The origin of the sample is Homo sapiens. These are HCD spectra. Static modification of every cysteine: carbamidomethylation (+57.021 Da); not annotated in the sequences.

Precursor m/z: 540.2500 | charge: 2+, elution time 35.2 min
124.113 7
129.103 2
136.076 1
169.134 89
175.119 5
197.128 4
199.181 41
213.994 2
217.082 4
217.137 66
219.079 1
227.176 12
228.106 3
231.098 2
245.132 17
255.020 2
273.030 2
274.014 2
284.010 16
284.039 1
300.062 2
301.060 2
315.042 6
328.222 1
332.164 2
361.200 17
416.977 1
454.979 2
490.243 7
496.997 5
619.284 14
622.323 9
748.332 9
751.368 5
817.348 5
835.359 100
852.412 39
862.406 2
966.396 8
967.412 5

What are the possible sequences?
LMSEEEWR
Assignment confidence: fairly high
Other contenders: none

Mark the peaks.
175.119 is y1; 361.200 is y2; 490.243 is y3; 619.284 is y4; 748.332 is y5; 835.359 is y6; 966.396 is y7; 245.132 is b2; 332.164 is b3; 817.348 is y6-H2O; 217.137 is a2; 217.082 is int. SE; 219.079 is int. MS

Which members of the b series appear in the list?
b2 and b3.